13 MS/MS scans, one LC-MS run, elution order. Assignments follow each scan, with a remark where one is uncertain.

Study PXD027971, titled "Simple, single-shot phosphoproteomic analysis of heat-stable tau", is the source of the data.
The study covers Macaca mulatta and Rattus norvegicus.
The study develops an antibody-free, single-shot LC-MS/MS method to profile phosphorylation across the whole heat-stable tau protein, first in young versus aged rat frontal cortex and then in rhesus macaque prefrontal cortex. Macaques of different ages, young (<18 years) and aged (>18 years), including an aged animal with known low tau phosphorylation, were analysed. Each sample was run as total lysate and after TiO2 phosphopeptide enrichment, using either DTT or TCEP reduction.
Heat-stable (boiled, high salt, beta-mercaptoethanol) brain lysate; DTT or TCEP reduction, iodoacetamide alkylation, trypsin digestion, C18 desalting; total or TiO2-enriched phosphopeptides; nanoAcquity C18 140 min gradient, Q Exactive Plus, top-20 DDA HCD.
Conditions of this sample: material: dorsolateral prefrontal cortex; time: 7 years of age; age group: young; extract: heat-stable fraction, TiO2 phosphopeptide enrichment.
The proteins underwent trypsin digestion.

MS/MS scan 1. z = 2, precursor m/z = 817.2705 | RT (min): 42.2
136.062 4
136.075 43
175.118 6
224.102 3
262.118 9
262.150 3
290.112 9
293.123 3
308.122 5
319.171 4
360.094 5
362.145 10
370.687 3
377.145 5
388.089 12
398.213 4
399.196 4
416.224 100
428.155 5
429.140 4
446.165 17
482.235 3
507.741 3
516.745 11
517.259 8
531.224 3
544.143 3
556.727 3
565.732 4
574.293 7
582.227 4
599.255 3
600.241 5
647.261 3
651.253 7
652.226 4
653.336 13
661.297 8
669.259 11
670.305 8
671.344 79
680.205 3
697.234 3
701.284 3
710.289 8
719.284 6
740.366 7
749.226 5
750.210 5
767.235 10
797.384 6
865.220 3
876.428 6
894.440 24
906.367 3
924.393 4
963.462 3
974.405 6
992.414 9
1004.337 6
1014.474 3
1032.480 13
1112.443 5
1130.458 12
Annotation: imm. Y (136.075), y1 (175.118), y2 (262.150), b3-18 (290.112), b3 (308.122), y3 (319.171), y8-98^2+ (370.687), b4-98 (377.145), internal GYS[Phospho] (388.089), y4-18 (398.213), y4-17 (399.196), y4 (416.224), y11-98^2+ (531.224), b5-98 (544.143), y6 (574.293), y7-18 (653.336), y7 (671.344), y8-98 (740.366), y9-98 (797.384), b8-98 (865.220), y10-98 (894.440), y10-18 (974.405), y10 (992.414)
Best hit: SGYS[Phospho]S[Phospho]PGS[Phospho]PGTPGSR
Certainty: more likely than not, 75%
Runners-up: S[Phospho]GYSS[Phospho]PGS[Phospho]PGTPGSR [less likely, 25%]

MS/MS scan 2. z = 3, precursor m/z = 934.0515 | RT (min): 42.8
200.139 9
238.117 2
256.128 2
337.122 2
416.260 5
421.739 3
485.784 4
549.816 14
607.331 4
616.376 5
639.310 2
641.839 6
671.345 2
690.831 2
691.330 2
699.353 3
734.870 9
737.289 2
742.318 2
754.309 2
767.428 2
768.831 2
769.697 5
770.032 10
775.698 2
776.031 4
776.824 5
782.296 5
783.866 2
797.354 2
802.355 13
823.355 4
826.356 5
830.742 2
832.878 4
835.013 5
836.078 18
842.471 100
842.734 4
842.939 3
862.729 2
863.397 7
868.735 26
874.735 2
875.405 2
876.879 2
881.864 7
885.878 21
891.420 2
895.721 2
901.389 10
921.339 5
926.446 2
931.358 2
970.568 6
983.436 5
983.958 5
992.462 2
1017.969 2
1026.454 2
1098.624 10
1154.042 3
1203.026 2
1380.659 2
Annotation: b2 (200.139), y4 (416.260), y8^2+ (421.739), y9^2+ (485.784), y11^2+ (549.816), y12^2+ (607.331), y6 (616.376), b7-98 (639.310), y13-98^2+ (641.839), y13^2+ (690.831), y13^2+ isotope (691.330), y14-98^2+ (699.353), y15-98^2+ (734.870), b7 (737.289), y15^2+ (783.866), y8 (842.471), y17^2+ (891.420), prec-98^3+ (901.389), b9-98 (921.339), y9 (970.568), y19-98^2+ (983.436), y11 (1098.624), y13 (1380.659)
Best hit: KAPS[Phospho]ASDS[Phospho]DSKADS[Phospho]DGAKPETVAVAR
Certainty: about even, 55%
Runners-up: KAPSAS[Phospho]DS[Phospho]DSKADS[Phospho]DGAKPETVAVAR [less likely, 30%]; anything else [less likely, 15%]

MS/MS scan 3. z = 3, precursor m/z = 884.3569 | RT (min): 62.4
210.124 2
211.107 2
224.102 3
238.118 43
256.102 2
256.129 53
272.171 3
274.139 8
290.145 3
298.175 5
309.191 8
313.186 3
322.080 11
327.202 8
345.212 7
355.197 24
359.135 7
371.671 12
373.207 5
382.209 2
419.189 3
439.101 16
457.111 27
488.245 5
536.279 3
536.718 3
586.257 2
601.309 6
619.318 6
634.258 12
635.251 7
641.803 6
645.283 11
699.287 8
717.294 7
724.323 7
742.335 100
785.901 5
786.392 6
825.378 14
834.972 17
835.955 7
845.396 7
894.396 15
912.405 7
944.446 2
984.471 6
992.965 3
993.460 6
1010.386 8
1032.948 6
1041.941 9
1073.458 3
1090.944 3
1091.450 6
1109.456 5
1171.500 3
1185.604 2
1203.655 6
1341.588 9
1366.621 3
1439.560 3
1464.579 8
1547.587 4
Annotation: b3-18 (256.129), b3 (274.139), y2 (290.145), internal TVP (298.175), internal PSK (313.186), internal PGS[Phospho] (322.080), a4 (345.212), b4-18 (355.197), y6^2+ (371.671), b4 (373.207), y3 (419.189), b12-17^2+ (634.258), y5 (645.283), y6-18 (724.323), y6 (742.335), y7-98 (825.378), y8-98 (912.405), y8 (1010.386), y19-98^2+ (1090.944), y19-98^2+ isotope (1091.450), y9 (1109.456), y12-98 (1366.621), y12 (1464.579)
Best hit: ATTVPGS[Phospho]PSKT[Phospho]PEEVST[Phospho]PPEEDR
Certainty: about even, 40%
Runners-up: ATTVPGS[Phospho]PS[Phospho]KTPEEVST[Phospho]PPEEDR [less likely, 30%]; ATTVPGSPS[Phospho]KT[Phospho]PEEVST[Phospho]PPEEDR [less likely, 10%]; anything else [less likely, 20%]

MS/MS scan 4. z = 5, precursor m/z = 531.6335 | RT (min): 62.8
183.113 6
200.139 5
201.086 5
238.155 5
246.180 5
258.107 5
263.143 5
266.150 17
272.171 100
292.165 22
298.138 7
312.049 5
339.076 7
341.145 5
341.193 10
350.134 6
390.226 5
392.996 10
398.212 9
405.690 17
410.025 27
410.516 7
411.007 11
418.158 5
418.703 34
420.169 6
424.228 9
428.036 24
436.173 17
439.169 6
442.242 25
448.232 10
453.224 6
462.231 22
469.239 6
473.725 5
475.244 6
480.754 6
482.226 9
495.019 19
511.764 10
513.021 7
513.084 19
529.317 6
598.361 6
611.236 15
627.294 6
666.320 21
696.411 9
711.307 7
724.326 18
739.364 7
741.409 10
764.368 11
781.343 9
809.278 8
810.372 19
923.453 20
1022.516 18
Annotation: b2-17 (183.113), b2 (200.139), internal GAE (258.107), y2 (272.171), y3-98 (341.193), b8^2+ (405.690), y3 (439.169), y4-98 (442.242), b9-18^2+ (453.224), b9^2+ (462.231), b10^2+ (511.764), b8 (810.372), b9 (923.453), b10 (1022.516)
Best hit: AKTDHGAEIVYKS[Phospho]PVVS[Phospho]GDTS[Phospho]PR
Certainty: more likely than not, 75%
Runners-up: AKTDHGAEIVY[Phospho]KSPVVS[Phospho]GDTS[Phospho]PR [less likely, 5%]; anything else [less likely, 20%]

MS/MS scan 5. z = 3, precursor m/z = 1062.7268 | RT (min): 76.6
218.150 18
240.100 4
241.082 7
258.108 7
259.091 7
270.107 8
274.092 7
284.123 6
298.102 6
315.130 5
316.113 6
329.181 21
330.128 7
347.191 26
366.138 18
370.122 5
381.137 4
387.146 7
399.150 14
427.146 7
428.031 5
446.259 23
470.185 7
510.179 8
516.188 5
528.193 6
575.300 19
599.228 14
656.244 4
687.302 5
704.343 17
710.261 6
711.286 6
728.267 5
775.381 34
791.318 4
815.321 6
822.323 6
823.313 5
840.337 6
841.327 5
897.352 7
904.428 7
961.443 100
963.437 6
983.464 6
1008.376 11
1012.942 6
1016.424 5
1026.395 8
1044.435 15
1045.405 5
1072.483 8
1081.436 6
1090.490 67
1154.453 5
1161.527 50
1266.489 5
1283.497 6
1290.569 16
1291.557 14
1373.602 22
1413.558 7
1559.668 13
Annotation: y2 (218.150), internal EE-18 (241.082), internal EQ (258.108), internal EE (259.091), internal EEG-18 (298.102), internal GEQ (315.130), internal EEG (316.113), y3-18 (329.181), internal EAE (330.128), y3 (347.191), y4 (446.259), internal EQEE (516.188), y5 (575.300), y13-98^2+ (687.302), y6 (704.343), y7 (775.381), y8 (904.428), y9 (961.443), y10-18 (1072.483), y10 (1090.490), y11 (1161.527), y12 (1290.569), y13-98 (1373.602), y15-98 (1559.668)
Best hit: EGSS[Phospho]EKEEGEQEEGET[Phospho]EAEGEAEEVEAK with an M+1 precursor
Certainty: about even, 50%
Runners-up: EGS[Phospho]SEKEEGEQEEGET[Phospho]EAEGEAEEVEAK with an M+1 precursor [less likely, 35%]; EGS[Phospho]S[Phospho]EKEEGEQEEGETEAEGEAEEVEAK with an M+1 precursor [less likely, 5%]

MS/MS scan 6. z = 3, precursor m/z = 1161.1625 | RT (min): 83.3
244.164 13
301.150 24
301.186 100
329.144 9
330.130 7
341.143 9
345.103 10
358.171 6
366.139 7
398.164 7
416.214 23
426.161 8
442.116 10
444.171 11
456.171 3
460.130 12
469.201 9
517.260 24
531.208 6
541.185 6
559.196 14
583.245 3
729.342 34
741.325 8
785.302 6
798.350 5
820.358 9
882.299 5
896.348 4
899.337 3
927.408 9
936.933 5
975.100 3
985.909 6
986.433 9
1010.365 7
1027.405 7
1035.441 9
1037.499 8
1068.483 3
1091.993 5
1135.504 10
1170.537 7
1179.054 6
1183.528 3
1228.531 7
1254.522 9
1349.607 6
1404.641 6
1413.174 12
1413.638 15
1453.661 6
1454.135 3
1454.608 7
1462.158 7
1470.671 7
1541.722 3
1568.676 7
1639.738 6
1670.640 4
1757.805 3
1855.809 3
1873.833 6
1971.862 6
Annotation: y2 (244.164), a4 (301.150), y3 (301.186), b4 (329.144), internal DVD (330.130), internal PEN (341.143), y4 (416.214), b5-18 (426.161), b5 (444.171), internal DPEN (456.171), internal PENQ (469.201), y5 (517.260), b6-18 (541.185), b6 (559.196), internal PENQN (583.245), y7 (729.342), y14^2+ (741.325), b8 (785.302), y8-18 (798.350), y16^2+ (820.358), b9-17 (882.299), b9 (899.337), y9-18 (927.408), y19-98^2+ (936.933), y19^2+ (985.909), b10-17 (1010.365), b10 (1027.405), y20^2+ (1035.441), y21^2+ (1091.993), y24-98^2+ (1179.054), y11 (1254.522), y12-18 (1349.607), y27-18^2+ (1404.641), y28-98^2+ (1413.174), y27^2+ (1413.638), y28-17^2+ (1453.661), y28^2+ (1462.158), y29-98^2+ (1470.671), y16-98 (1541.722), y15 (1568.676), y16 (1639.738), y18-98 (1757.805), y18 (1855.809)
Best hit: GGDVDDPENQNSALVDTDASGGLT[Phospho]KESPDTN[Deamidated]GPK
Certainty: highly likely, 90%
Modifications: phosphorylation on T24 and deamidation on N31
Explained intensity: 78%

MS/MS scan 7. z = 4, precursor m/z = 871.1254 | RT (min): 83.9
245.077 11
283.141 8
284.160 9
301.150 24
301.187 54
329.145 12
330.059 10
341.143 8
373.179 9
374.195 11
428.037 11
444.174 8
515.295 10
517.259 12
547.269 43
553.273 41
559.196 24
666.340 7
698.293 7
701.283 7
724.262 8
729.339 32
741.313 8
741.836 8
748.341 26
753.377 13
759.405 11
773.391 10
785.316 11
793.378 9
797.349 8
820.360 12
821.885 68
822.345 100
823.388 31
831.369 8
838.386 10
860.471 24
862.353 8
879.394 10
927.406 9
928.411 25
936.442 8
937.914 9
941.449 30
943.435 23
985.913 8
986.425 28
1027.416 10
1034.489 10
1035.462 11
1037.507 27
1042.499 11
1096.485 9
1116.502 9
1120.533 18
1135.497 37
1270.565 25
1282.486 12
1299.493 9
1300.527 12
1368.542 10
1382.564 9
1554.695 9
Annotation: y3-17 (284.160), a4 (301.150), y3 (301.187), b4 (329.145), internal PEN (341.143), b5 (444.174), y5 (517.259), b6 (559.196), y7 (729.339), y9-18 (927.406), y18^2+ (928.411), y19^2+ (985.913), b10 (1027.416), y20^2+ (1035.462), b13-17 (1282.486), b13 (1299.493), b27-17^2+ (1368.542)
Best hit: GGDVDDPENQNSALVDT[Phospho]DASGGLTKESPDTN[Deamidated]GPK
Certainty: less likely, 30%
Runners-up: anything else [more likely than not, 70%]

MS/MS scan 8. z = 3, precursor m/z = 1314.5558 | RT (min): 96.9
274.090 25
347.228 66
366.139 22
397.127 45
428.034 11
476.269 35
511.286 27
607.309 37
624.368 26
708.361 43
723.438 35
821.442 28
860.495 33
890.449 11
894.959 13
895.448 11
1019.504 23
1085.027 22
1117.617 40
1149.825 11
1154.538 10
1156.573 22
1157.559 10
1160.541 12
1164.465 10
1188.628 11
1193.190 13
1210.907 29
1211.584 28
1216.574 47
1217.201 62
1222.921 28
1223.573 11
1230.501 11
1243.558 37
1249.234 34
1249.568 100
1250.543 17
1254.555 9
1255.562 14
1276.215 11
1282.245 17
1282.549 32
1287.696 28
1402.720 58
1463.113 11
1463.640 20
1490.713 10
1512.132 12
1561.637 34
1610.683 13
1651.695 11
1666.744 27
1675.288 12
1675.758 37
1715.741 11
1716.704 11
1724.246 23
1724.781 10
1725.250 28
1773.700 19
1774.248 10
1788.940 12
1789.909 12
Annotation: y3 (347.228), y4 (476.269), b5 (511.286), y5 (607.309), b6 (624.368), y6 (708.361), b7 (723.438), y7 (821.442), b8 (860.495), b16^2+ (894.959), y9-98 (1019.504), y10-98 (1156.573), b11 (1188.628), y10 (1254.555), y10 isotope (1255.562), b12 (1287.696), b13 (1402.720), b26-98^2+ (1512.132), y29^2+ (1773.700)
Best hit: VAKPDLVHQEAVDKEESYES[Phospho]S[Phospho]GEHES[Phospho]LTMESLK
Certainty: less likely, 35%
Runners-up: VAKPDLVHQEAVDKEES[Phospho]YES[Phospho]SGEHES[Phospho]LTMESLK [less likely, 20%]; VAKPDLVHQEAVDKEES[Phospho]YESS[Phospho]GEHES[Phospho]LTMESLK [less likely, 15%]; VAKPDLVHQEAVDKEESY[Phospho]ES[Phospho]SGEHES[Phospho]LTMESLK [less likely, 10%]; anything else [less likely, 20%]

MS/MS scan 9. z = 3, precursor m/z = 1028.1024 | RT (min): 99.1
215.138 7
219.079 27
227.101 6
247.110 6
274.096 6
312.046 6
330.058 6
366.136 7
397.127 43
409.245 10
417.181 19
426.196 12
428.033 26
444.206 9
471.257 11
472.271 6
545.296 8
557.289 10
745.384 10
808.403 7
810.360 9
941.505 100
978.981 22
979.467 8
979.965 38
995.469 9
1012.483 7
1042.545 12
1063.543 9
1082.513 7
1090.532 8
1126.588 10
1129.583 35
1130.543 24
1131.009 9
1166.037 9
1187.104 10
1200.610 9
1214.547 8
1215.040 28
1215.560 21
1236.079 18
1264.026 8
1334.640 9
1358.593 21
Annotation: b2 (219.079), internal PTPI (409.245), b4 (417.181), y8^2+ (471.257), y4 (545.296), y6 (745.384), y8 (941.505), y9 (1042.545), y10 (1129.583), y11 (1200.610)
Best hit: M[Oxidation]APTPIPTRS[Phospho]PSDS[Phospho]S[Phospho]TASTPVAEQIER
Certainty: less likely, 10%
Runners-up: M[Oxidation]APTPIPTRS[Phospho]PS[Phospho]DS[Phospho]STASTPVAEQIER [less likely, 10%]; M[Oxidation]APTPIPTRS[Phospho]PS[Phospho]DSS[Phospho]TASTPVAEQIER [less likely, 10%]; M[Oxidation]APTPIPT[Phospho]RS[Phospho]PSDS[Phospho]STASTPVAEQIER [less likely, 5%]; anything else [more likely than not, 65%]

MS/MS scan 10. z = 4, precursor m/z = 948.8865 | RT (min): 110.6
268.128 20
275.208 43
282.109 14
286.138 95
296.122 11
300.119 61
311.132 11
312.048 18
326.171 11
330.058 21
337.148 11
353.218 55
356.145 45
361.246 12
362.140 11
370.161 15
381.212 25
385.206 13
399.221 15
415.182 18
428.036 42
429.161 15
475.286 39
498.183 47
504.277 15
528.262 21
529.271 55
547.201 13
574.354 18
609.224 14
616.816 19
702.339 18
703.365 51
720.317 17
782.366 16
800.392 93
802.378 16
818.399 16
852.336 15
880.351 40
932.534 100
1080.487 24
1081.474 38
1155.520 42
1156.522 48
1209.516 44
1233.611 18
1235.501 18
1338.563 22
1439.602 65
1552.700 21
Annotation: b3-18 (268.128), y2 (275.208), b3 (286.138), b4-18 (381.212), b4 (399.221), internal PDTD (429.161), y4 (504.277), b5 (528.262), y6 (703.365), y12^2+ (720.317), y7-18 (800.392), y7 (818.399), y9 (1080.487), y10 (1209.516), y11 (1338.563), y12 (1439.602), y13 (1552.700)
Best hit: EGVIEPDTDS[Phospho]PQEM[Oxidation]GDENAEITEEMMDQANDKK with an M+1 precursor
Certainty: more likely than not, 75%
Runners-up: EGVIEPDT[Phospho]DSPQEM[Oxidation]GDENAEITEEMMDQANDKK with an M+1 precursor [less likely, 10%]; anything else [less likely, 15%]

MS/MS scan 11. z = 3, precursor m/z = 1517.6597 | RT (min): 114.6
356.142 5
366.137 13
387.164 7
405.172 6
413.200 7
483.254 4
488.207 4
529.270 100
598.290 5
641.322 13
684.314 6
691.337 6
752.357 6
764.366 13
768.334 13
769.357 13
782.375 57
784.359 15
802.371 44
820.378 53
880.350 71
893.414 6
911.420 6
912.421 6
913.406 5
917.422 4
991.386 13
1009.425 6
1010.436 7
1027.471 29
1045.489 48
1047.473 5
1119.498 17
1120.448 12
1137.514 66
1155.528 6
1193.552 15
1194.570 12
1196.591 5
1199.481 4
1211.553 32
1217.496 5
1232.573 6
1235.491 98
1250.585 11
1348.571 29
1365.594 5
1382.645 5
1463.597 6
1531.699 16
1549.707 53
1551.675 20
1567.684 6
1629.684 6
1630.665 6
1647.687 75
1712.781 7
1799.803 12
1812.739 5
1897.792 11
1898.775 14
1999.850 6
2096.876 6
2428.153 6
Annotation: internal PEE (356.142), b3-18 (387.164), b3 (405.172), internal PSDL (413.200), internal KEPQ (483.254), b4-18 (488.207), y4 (529.270), y5-98 (598.290), b6 (691.337), y7-98 (782.375), b7-18 (802.371), b7 (820.378), y7 (880.350), y8-98 (911.420), y8-98 isotope (912.421), y8-18 (991.386), b9-18 (1027.471), b9 (1045.489), y10-98 (1137.514), b11-98 (1211.553), y10 (1235.491), y11-98 (1250.585), y11 (1348.571), y12 (1463.597), y14-98 (1549.707), y14-18 (1629.684), y14-17 (1630.665), y14 (1647.687), y15-98 (1712.781), y16-98 (1799.803), y18 (2096.876)
Best hit: EFQTGKEPQPS[Phospho]PPAQETGYSTLAQSYPSDLPEEPSS[Phospho]PQER with an M+1 precursor
Certainty: more likely than not, 80%
Runners-up: anything else [less likely, 20%]

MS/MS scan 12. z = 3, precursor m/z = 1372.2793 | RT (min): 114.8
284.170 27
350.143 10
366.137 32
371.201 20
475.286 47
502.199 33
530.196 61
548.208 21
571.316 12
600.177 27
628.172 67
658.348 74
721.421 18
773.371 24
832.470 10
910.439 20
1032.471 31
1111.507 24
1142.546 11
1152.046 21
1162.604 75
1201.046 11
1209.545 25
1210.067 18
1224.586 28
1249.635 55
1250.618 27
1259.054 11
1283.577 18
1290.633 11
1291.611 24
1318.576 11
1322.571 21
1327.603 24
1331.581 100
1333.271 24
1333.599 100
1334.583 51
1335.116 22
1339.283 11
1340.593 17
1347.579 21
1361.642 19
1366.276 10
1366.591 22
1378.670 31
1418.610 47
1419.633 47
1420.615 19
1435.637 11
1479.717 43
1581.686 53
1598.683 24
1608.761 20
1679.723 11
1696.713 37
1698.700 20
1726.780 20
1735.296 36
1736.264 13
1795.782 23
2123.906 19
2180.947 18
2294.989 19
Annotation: y2 (284.170), internal PDH (350.143), y3 (371.201), y5 (571.316), b5-17 (628.172), y6 (658.348), y7 (773.371), y9 (1032.471), b13-17 (1322.571), y12 (1331.581), b14-98 (1378.670), y13 (1418.610), y26-17^2+ (1435.637), y14 (1581.686), y15 (1696.713), y16 (1795.782)
Best hit: QS[Phospho]PDHPTVGAGVLHITENGPTEVDYSPSDMQDSSLSHK with an M+2 precursor
Certainty: more likely than not, 75%
Runners-up: QSPDHPT[Phospho]VGAGVLHITENGPTEVDYSPSDMQDSSLSHK with an M+2 precursor [less likely, 15%]; anything else [less likely, 10%]

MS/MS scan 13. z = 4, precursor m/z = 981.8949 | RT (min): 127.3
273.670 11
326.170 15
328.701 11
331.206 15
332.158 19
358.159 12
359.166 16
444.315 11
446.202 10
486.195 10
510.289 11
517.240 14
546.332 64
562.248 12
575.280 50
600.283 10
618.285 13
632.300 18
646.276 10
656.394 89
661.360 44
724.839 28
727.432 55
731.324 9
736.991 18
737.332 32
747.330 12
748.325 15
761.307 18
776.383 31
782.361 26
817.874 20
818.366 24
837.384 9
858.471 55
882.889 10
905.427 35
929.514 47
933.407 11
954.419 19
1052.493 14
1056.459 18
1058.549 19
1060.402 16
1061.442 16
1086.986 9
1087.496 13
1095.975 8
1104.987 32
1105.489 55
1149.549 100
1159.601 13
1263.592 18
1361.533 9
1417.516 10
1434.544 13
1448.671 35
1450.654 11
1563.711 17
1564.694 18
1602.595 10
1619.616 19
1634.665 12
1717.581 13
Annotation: y5^2+ (273.670), y3 (331.206), internal PYA (332.158), b4 (446.202), b5 (517.240), y5 (546.332), internal PYATE (562.248), y10^2+ (575.280), b6 (618.285), y11^2+ (632.300), y6 (661.360), y14^2+ (724.839), b7 (747.330), internal PYATEW (748.325), y7 (776.383), y8 (905.427), b8 (933.407), y9 (1052.493), y22-17^2+ (1095.975), y10 (1149.549), y11 (1263.592), b12-98 (1361.533), y14 (1448.671), b15-98 (1619.616), b15 (1717.581)
Best hit: GQPYATEWS[Phospho]DDESGNPFGGSEANGGANPFEDDSKGVR
Certainty: highly likely, 90%
Modifications: phosphorylation on S9
Explained intensity: 43%